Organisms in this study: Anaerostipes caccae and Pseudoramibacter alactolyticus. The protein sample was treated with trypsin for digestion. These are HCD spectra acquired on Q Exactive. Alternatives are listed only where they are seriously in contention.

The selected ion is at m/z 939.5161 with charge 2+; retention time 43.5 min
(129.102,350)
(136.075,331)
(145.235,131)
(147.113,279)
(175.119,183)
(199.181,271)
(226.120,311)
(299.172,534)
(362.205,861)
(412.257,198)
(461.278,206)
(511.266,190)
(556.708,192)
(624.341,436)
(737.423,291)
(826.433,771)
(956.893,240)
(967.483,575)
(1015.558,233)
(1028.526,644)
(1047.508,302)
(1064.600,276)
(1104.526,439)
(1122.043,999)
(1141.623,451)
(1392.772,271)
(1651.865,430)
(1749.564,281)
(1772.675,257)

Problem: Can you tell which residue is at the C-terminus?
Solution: Lysine [K].

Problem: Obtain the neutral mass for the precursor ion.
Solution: The calculation (m/z − 1.00728) × 2 returns 1877.018 Da.

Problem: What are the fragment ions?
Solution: 147.113 -> y1, 362.205 -> y3, 461.278 -> y4, 624.341 -> y5, 737.423 -> y6, 1064.600 -> y9, 1392.772 -> y12, 1651.865 -> y15, 826.433 -> y15(2+), 1028.526 -> b10, 1141.623 -> b11, 129.102 -> y1-H2O, 199.181 -> a2, 136.075 -> immonium Y

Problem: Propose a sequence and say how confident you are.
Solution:
  IISGDAEKDVIIYVTNK | 99%

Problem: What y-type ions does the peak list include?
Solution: y1, y3, y4, y5, y6, y9, y12 and y15.

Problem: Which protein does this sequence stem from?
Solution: Beta sliding clamp (dnaN, B0MGR3, Anaerostipes caccae), residues 205 to 221.

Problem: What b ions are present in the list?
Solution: b10 and b11.

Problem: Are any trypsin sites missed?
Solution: n = 1; after K8.